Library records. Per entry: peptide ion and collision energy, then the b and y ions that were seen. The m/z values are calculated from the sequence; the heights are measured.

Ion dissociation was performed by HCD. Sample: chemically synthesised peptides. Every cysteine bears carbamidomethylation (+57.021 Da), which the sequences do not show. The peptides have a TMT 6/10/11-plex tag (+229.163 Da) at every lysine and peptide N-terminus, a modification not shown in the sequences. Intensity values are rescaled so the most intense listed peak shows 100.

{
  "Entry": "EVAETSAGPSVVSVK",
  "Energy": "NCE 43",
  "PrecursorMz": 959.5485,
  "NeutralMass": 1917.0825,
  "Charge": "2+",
  "mz": [359.213,376.276,458.281,475.344,529.318,562.376,658.361,661.445,759.409,846.441,917.478,944.598,974.499,1001.619,1072.656,1158.584,1159.688,1257.652,1260.736],
  "intensity": [100,52,56,17,42,38,49,19,22,20,14,7,19,9,1,5,2,2,2],
  "ann": ["b1","y1","b2","y2","b3","y3","b4","y4","b5","b6","b7","y7","b8","y8","y9","b10","y10","b11","y11"]
}

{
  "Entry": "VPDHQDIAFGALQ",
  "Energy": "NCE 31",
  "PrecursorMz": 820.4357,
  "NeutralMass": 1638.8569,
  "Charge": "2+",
  "mz": [147.076,260.160,329.239,331.198,388.219,461.235,517.777,535.287,541.318,553.296,606.325,626.830,655.341,678.377,690.859,747.401,806.436,921.463,1034.547,1105.584,1252.652,1309.674,1380.711],
  "intensity": [28,23,14,1,2,100,59,4,12,67,1,11,39,6,18,1,2,7,4,5,2,1,2],
  "ann": ["y1","y2","b1","y3","y4","b6^2+","b7^2+","y5","b3","b8^2+","y6","b9^2+","b10^2+","b4","b11^2+","b12^2+","b5","b6","b7","b8","b9","b10","b11"]
}

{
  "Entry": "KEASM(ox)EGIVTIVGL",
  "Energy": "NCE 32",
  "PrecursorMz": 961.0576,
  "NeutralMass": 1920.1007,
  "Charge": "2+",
  "mz": [189.123,288.192,587.428,604.323,660.865,710.400,716.471,760.923,787.508,817.465,867.000,895.510,1207.639,1320.723,1419.792],
  "intensity": [4,9,3,35,87,100,1,97,1,16,9,4,3,4,3],
  "ann": ["y2","y3","b1","b7^2+","b8^2+","b9^2+","b2","b10^2+","b3","b11^2+","b12^2+","b13^2+","b7","b8","b9"]
}

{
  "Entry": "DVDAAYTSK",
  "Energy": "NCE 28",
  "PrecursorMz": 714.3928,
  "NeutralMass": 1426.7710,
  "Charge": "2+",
  "mz": [345.197,376.276,444.266,463.308,559.292,564.355,630.330,701.367,727.419,798.456,864.430,869.493,965.478,984.520,1052.510,1083.588],
  "intensity": [38,18,22,20,100,27,24,31,28,18,15,63,6,15,4,9],
  "ann": ["b1","y1","b2","y2","b3","y3","b4","b5","y4","y5","b6","y6","b7","y7","b8","y8"]
}

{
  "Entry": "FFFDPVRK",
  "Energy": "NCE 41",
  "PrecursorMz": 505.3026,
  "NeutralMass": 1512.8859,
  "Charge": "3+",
  "mz": [266.692,316.226,364.753,376.276,377.239,524.307,569.335,671.375,728.498,786.402],
  "intensity": [3,2,100,18,24,22,2,9,3,41],
  "ann": ["y2^2+","y3^2+","y4^2+","y1","b1","b2","y7^2+","b3","y4","b4"]
}

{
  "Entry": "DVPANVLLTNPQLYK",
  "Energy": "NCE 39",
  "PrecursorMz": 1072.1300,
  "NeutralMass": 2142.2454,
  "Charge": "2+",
  "mz": [345.197,376.276,444.266,539.339,541.318,612.355,652.423,726.398,780.482,825.467,877.534,938.551,991.577,1051.635,1092.625,1152.683,1205.709,1266.725,1318.793,1417.862,1699.994],
  "intensity": [100,30,60,29,7,10,16,32,4,26,49,20,11,10,9,4,7,5,5,2,3],
  "ann": ["b1","y1","b2","y2","b3","b4","y3","b5","y4","b6","y5","b7","y6","b8","y7","b9","y8","b10","y9","y10","y13"]
}

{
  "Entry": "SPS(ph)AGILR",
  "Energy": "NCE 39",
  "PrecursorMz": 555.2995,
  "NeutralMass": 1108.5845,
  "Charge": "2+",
  "mz": [175.119,288.203,317.202,401.287,414.255,458.309,529.346,709.312],
  "intensity": [100,13,58,3,2,8,22,3],
  "ann": ["y1","y2","b1","y3","b2","y4","y5","b5"]
}